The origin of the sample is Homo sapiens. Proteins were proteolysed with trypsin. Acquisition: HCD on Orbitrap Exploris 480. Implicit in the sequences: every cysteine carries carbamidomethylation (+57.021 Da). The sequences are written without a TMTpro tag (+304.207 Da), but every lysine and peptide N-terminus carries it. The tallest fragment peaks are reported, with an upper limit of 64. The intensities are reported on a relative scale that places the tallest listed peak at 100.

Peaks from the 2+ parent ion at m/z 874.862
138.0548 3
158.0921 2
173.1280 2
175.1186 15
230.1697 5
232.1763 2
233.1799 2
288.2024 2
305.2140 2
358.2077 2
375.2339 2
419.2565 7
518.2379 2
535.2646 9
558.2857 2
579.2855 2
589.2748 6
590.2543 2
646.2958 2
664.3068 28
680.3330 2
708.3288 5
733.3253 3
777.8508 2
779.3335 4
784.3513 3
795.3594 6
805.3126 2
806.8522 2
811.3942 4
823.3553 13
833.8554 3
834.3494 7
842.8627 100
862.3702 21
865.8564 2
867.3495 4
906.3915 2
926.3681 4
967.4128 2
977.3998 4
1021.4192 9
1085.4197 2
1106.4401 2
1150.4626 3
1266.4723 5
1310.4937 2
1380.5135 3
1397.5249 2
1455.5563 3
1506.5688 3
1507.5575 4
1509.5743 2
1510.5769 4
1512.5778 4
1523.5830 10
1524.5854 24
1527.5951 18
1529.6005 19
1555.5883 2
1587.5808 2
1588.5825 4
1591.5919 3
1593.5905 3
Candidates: {"NCEDM(ox)DECSIR": "confident, 99%"}
Modifications: oxidation on M5 | Monoisotopic mass: 1747.7136 Da | Share of listed intensity explained: 62% | Protein: Fibrillin-1 (FBN1, P35555) | Protein positions: 569-579 | Protein's organism: Homo sapiens | Observed mass: 1747.709 Da | Order not shown by the fragments: none
Ion assignments:
  158.09 y(1)-NH3
  175.12 y(1)
  288.20 y(2)
  305.21 intact tag
  358.21 y(3)-NH3
  375.23 y(3)
  419.26 b(1)
  518.24 y(4)-NH3
  535.26 y(4)
  579.29 b(2)
  646.30 y(5)-H2O
  664.31 y(5)
  680.33 a(3)
  708.33 b(3)
  779.33 y(6)
  795.36 a(4)
  823.36 b(4)
  842.86 prec-CH4SO++
  862.37 y(7)-CH4SO
  865.86 prec-H2O++
  906.39 b(5)-CH4SO
  926.37 y(7)
  977.40 y(8)-CH4SO
  1021.42 b(6)-CH4SO
  1085.42 b(6)
  1106.44 y(9)-CH4SO
  1150.46 b(7)-CH4SO
  1266.47 y(10)-CH4SO
  1310.49 b(8)-CH4SO
  1397.52 b(9)-CH4SO